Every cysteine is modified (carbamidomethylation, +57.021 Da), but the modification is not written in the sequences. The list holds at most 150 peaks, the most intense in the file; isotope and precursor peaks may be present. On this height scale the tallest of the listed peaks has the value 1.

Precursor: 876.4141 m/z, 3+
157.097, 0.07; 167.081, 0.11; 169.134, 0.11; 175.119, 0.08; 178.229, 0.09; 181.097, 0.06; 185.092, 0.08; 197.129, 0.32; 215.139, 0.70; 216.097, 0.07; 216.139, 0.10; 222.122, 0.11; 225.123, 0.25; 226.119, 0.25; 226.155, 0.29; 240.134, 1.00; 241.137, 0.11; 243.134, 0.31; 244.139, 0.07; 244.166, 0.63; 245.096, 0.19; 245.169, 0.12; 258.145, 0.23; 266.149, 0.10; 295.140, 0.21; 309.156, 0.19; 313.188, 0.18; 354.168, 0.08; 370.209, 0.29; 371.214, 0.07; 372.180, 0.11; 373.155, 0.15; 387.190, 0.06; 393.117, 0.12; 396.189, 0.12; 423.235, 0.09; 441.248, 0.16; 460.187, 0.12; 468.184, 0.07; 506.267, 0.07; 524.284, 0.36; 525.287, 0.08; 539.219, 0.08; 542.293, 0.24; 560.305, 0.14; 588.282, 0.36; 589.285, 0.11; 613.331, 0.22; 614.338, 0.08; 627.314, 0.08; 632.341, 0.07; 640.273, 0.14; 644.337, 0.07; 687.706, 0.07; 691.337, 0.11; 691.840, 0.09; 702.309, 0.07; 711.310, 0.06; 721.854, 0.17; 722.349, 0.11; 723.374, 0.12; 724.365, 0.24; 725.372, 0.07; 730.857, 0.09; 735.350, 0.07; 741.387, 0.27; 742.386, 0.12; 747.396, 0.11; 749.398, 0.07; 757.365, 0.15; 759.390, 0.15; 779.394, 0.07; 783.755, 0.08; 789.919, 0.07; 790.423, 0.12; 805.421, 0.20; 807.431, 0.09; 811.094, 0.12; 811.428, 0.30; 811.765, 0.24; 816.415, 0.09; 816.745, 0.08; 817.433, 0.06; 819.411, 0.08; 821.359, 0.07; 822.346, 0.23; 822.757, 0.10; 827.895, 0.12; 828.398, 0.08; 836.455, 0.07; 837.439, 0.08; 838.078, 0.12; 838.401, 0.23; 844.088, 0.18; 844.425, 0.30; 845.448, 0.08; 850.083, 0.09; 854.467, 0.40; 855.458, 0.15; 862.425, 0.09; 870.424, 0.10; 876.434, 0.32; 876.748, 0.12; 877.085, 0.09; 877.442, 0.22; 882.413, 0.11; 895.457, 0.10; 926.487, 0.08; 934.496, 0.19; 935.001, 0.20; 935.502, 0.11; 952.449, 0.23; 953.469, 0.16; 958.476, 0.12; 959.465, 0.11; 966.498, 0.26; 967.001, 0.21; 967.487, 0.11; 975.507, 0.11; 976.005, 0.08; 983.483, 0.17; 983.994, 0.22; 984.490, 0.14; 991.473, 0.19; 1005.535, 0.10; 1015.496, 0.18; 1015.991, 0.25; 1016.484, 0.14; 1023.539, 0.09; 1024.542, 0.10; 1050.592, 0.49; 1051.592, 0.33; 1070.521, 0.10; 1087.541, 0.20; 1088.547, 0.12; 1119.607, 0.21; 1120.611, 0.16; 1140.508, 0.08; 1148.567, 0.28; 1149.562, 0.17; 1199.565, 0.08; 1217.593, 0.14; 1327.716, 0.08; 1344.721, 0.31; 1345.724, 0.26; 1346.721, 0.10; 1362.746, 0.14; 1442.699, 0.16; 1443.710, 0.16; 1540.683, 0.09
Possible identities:
  ELEKPM[+15.9949]QSKPQS[+79.9663]PVIQATAGS[+79.9663]PK 0.99
Explained intensity: 42% | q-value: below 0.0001 | From protein: Brefeldin A-inhibited guanine nucleotide-exchange protein 2 (Arfgef2, A2A5R2) | Residues: 207-229 | Measured neutral mass: 2626.220 Da | Order not shown by the fragments: E1-L2, K4-S8, P10-S12, P13-V14, I15-Q16, G20-S21, P22-K23
Peak annotations:
244.166 y2
468.184 y4
539.219 y5
640.273 y6
711.310 y7
952.449 y9
1148.567 y11
1540.683 y14
243.134 b2
372.180 b3
959.465 b8
1087.541 b9
838.401 b14^2+
226.155 y2-H2O
313.188 y3-H3PO4
157.097 y3-H3PO4^2+
370.209 y4-H3PO4
441.248 y5-H3PO4
542.293 y6-H3PO4
613.331 y7-H3PO4
741.387 y8-H3PO4
821.359 y8-H2O
822.346 y8-NH3
854.467 y9-H3PO4
1050.592 y11-H3PO4
1217.593 y12-H3PO4
1442.699 y14-H3PO4
721.854 y14-H3PO4^2+
1015.496 y19-H3PO4^2+
225.123 b2-H2O
354.168 b3-H2O
895.457 b8-CH4SO
1070.521 b9-NH3
691.337 b12-H3PO4^2+
215.139 a2
870.424 precursor-H2O^3+
373.155 int(PM[+15.9949]Q)
393.117 int(PQS[+79.9663])
460.187 int(PM[+15.9949]QS)
588.282 int(PM[+15.9949]QSK)
244.139 b2 M+1
245.169 y2 M+1
371.214 y4-H3PO4 M+1
589.285 int(PM[+15.9949]QSK) M+1
614.338 y7-H3PO4 M+1
691.840 b12-H3PO4^2+ M+1
722.349 y14-H3PO4^2+ M+1
742.386 y8-H3PO4 M+1
1015.991 y19-H3PO4^2+ M+1
1051.592 y11-H3PO4 M+1
1088.547 b9 M+1
1149.562 y11 M+1
1443.710 y14-H3PO4 M+1

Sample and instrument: Organism of origin: Mus musculus. Conditions of this sample: strain: C57; material: sensorimotor cortex homogenate; treatment: monomeric alpha-synuclein (control); time: 3 months post-injection; extract: phosphopeptide enrichment (PolyMAC). Digest: trypsin. Setup: Orbitrap Fusion Lumos, HCD.